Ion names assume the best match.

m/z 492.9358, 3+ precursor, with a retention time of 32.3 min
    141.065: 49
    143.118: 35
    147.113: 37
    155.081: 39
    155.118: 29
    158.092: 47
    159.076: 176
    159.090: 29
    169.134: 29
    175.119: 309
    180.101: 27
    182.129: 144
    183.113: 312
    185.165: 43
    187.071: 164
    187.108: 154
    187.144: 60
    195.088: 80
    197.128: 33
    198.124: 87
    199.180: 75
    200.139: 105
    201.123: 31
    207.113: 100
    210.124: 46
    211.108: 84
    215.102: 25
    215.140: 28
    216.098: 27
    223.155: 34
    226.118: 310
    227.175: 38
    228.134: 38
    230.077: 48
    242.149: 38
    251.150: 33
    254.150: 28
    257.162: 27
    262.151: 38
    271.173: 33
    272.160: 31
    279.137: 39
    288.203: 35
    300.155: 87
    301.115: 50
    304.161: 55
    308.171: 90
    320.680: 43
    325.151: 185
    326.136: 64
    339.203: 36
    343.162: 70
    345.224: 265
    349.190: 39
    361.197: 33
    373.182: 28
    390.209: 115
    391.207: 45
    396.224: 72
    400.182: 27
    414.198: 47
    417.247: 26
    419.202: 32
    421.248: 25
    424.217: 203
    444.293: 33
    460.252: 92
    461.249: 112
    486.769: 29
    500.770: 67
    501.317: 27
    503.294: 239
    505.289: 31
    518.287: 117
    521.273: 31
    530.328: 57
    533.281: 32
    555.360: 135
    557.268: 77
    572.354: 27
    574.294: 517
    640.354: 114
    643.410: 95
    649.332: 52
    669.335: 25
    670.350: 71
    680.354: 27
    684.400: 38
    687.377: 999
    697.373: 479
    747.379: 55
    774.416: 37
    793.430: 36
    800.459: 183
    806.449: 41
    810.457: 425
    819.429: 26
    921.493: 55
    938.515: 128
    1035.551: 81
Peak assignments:
y1-NH3 158.092
y1 175.119
a2 200.139
b2-H2O 210.124
b2-NH3 211.108
b2 228.134
y2 262.151
int. LGH 308.171
y5^2 320.680
b3-H2O 325.151
b3-NH3 326.136
int. PQL 339.203
b3 343.162
y6^2 349.190
y3-NH3 373.182
y3 390.209
int. PQLG 396.224
b4-H2O 424.217
y8-NH3^2 461.249
y4 503.294
y9^2 518.287
b5-H2O 521.273
int. PQLGH 533.281
y5 640.354
b6-H2O 649.332
y6-NH3 680.354
y6 697.373
y7-NH3 793.430
y7 810.457
b8-H2O 819.429
y8-NH3 921.493
y8 938.515
Possible sequences:
- QVDVPQLGHLQSR | firm
Calculated monoisotopic mass: 1475.7845 Da
Mass error: +0.7 ppm
Intensity explained: 37%
Cleavages seen: 11 of 12
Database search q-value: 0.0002
Source protein: nitric oxide dioxygenase (MMYC01_207155, A0A175W1X2)
Species: Madurella mycetomatis
Precursor neutral mass: 1475.786 Da
Cleavage: one end was not made by the enzyme
Order not fixed by the main ion series: Q1-V2

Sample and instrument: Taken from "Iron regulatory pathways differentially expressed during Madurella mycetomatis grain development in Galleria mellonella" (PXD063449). The sample derives from Madurella mycetomatis. Proteolysis was carried out with trypsin. Instrument: Q Exactive (fragmentation by HCD).